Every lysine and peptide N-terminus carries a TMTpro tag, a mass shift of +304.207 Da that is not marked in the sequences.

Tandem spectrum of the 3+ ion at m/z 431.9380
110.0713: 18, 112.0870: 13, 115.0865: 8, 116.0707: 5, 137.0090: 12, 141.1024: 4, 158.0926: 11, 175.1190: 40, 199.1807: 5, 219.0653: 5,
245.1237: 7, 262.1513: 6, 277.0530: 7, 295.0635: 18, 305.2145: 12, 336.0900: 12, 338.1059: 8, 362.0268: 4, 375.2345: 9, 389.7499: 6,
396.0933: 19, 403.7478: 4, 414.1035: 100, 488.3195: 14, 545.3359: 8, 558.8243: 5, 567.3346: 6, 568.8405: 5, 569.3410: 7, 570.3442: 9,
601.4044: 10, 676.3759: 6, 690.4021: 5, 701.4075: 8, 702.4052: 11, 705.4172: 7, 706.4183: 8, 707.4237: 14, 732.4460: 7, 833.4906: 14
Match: RTMLLLSR
Chance of being right: 99%
Also possible: none found
Error: -0.1 ppm
Matched intensity: 33%
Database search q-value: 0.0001
Protein match: Double-stranded RNA-specific adenosine deaminase (ADAR, P55265)
Position in protein: 817-824
Organism: Homo sapiens
Observed mass: 1292.792 Da
Peak identities: {"y(1) +R": 175.1190, "y(2) +S": 262.1513, "y(3) +L": 375.2345, "y(4) +L": 488.3195, "y(5) +L": 601.4044, "y(6) +M": 732.4460, "y(7) +T": 833.4906, "b(4)^2": 403.7478, "y(1)-17": 158.0926, "y(2)-17": 245.1237, "b(2)-17": 545.3359, "b(3)-17": 676.3759, "R-17 immonium": 112.0870, "cleaved tag": 305.2145}

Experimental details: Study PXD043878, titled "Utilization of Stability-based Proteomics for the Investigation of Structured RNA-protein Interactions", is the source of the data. The sample was taken from Homo sapiens. Recorded for this sample: strain: LNCaP; material: nuclear lysate. Digestion protease: trypsin. Acquired on Orbitrap Exploris 480 with HCD.